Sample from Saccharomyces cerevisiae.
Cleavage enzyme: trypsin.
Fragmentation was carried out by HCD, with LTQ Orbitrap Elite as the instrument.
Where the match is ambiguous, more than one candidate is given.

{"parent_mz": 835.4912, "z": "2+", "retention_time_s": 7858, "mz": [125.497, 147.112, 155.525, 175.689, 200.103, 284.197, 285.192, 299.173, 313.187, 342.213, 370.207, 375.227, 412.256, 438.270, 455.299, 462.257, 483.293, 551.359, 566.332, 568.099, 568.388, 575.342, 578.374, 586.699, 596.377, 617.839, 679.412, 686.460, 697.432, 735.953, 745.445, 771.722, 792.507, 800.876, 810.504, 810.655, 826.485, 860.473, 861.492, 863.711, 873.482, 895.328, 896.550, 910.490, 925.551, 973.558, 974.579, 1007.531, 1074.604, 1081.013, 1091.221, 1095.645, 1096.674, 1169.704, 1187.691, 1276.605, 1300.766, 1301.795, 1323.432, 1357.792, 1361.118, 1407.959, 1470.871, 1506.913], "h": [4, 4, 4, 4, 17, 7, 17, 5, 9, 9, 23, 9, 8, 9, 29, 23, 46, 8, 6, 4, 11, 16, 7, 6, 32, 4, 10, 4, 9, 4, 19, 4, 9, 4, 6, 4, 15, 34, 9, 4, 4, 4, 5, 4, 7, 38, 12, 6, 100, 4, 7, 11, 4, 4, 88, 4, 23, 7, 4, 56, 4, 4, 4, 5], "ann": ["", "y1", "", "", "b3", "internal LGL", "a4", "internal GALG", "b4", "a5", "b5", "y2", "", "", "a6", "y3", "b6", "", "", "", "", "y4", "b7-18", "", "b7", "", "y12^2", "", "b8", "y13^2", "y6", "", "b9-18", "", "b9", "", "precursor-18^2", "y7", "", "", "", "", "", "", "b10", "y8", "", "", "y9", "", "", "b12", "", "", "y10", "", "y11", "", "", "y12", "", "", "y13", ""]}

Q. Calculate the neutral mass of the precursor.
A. By the relation M = (m/z − 1.00728) × 2, M is 1668.968 Da.

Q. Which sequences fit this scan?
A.
  AGALGLLTLDGIISK[Succinyl]K | very likely

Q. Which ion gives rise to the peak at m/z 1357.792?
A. The peak at m/z 1357.792 is assigned to y12, which represents the last 12 residues (GLLTLDGIISKK), charge 1+.

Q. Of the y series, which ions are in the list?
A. y1, y2, y3, y4, y6, y7, y8, y9, y10, y11, y12 and y13.

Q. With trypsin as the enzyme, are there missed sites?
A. No.